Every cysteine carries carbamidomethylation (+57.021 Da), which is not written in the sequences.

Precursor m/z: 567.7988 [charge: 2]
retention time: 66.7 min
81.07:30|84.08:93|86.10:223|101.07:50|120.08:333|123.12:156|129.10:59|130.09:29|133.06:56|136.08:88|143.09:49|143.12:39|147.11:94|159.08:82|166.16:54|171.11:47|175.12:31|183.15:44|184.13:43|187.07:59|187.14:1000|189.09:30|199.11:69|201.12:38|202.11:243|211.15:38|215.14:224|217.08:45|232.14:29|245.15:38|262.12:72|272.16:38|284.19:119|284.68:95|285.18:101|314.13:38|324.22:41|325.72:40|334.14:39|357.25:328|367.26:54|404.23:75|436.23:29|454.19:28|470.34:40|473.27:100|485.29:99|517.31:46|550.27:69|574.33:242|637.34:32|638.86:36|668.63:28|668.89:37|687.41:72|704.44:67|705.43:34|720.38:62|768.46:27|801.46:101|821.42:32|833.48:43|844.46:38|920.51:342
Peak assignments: 86.10 -> immonium L/I | 120.08 -> immonium F | 159.08 -> a2 | 175.12 -> y1 | 187.07 -> b2 | 232.14 -> y2 | 334.14 -> b3 | 404.23 -> y4 | 517.31 -> y5 | 574.33 -> y6 | 687.41 -> y7 | 801.46 -> y8
First choice: DAFNLGLATGR [almost certain]
Molecular formula: C49H79N15O16 | Theoretical neutral mass: 1133.5829 Da | Precursor mass error: +0.1 ppm | Bonds covered: 8 of 10 | Neutral mass: 1133.583 Da | Residues whose order the peaks leave open: D1-A2, A8-T9
Further peaks fit a co-eluting peptide: TLSESFLPIK [z=2] - 147.11 -> y1 | 215.14 -> b2 | 357.25 -> y3 | 470.34 -> y4 | 704.44 -> y6 | 833.48 -> y7 | 920.51 -> y8

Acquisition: The proteins had been digested by trypsin. The instrument in this experiment was Q Exactive HF-X; ions were fragmented by HCD.